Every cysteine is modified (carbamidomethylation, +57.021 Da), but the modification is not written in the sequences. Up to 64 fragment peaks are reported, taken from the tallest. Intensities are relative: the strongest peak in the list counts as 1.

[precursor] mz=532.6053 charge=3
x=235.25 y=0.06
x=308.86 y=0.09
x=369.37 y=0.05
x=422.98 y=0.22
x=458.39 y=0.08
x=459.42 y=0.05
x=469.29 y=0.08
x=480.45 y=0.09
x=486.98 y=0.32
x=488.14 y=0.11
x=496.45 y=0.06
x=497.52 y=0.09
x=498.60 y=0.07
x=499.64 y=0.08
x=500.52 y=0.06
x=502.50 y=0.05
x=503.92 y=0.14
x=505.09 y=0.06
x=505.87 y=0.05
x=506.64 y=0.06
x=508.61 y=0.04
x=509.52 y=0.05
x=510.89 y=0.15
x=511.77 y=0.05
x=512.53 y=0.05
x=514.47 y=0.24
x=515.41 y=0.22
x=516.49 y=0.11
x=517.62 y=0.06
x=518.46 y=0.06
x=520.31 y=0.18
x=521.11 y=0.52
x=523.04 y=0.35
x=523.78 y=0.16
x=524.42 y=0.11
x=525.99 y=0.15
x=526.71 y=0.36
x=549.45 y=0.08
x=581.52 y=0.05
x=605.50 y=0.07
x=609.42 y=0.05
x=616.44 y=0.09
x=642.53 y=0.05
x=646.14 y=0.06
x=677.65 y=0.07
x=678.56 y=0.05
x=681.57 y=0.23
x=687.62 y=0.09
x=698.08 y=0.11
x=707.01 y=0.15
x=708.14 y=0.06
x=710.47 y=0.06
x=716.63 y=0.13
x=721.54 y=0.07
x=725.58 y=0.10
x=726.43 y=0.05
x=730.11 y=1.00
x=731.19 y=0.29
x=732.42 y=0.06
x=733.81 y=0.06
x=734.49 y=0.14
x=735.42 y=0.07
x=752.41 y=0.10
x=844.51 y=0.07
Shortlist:
1) HPAETSELDNNKLK: confident, 99%
Mods: none | Molecular formula: C67H110N20O25 | Calculated mass: 1594.7951 Da | Error: -0.6 ppm | Explained intensity: 33% | Backbone bonds with an ion: 6 of 13
Fragment annotation: {"b2": 235.25, "y5++": 308.86, "y7++": 422.98, "y13+++ or y8++": 486.98, "parent-H2O+++": 526.71, "y10++": 581.52, "y5": 616.44, "y12++": 681.57, "b13++": 725.58, "y13++": 730.11, "b7": 752.41, "y7": 844.51}

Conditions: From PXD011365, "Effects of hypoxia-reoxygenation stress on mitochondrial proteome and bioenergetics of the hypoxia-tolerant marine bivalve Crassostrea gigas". Taxon: Magallana gigas. The sample: material: gill mitochondria; extract: phosphoprotein-enriched mitochondrial proteins. The protein sample was treated with trypsin for digestion. Fragment tolerance: 0.5 m/z.